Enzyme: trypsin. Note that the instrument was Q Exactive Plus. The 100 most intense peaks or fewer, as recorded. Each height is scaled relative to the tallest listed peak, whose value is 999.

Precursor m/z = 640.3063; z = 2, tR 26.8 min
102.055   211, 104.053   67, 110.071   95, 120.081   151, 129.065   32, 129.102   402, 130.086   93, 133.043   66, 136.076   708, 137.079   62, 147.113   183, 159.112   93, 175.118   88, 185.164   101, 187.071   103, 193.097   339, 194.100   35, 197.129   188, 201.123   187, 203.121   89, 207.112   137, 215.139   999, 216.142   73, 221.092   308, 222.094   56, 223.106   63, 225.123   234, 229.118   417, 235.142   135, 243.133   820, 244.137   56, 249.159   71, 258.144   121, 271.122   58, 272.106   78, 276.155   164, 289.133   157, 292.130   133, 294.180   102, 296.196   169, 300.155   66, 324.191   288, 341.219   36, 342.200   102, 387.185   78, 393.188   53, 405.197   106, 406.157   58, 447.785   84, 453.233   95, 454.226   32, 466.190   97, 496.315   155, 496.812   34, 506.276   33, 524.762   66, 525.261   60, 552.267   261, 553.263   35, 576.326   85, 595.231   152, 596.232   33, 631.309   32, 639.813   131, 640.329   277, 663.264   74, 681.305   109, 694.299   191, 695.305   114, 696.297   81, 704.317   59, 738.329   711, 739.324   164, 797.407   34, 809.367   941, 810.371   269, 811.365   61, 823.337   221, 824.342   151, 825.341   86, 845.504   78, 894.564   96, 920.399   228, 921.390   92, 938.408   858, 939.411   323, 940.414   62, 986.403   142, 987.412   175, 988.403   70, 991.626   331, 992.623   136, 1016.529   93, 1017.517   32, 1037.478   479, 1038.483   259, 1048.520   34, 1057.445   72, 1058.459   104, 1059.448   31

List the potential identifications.
ELVEAGEFEEK
Conf.: 0.99

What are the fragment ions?
102.055 a1; 120.081 imm(F); 129.065 internal-AG; 129.102 y1-H2O; 130.086 y1-NH3; 147.113 y1; 187.071 internal-GE; 201.123 internal-VE-CO; 215.139 a2; 216.142 a2 iso1; 225.123 b2-H2O; 229.118 internal-VE; 243.133 b2; 244.137 b2 iso1; 258.144 y2-H2O; 276.155 y2; 300.155 internal-VEA; 324.191 b3-H2O; 342.200 b3; 387.185 y3-H2O; 405.197 y3; 406.157 internal-EFE; 453.233 b4-H2O; 552.267 y4; 681.305 y5; 738.329 y6; 809.367 y7; 810.371 y7 iso1; 920.399 y8-H2O; 921.390 y8-NH3; 938.408 y8; 939.411 y8 iso1; 940.414 y8 iso2; 1037.478 y9; 1038.483 y9 iso1

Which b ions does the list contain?
b2 and b3.

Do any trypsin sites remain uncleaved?
None.

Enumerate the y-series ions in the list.
y1, y2, y3, y4, y5, y6, y7, y8 and y9.

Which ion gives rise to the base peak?
For m/z 215.139, the assignment is a2: the first 2 residues (EL), charge 1+, minus CO.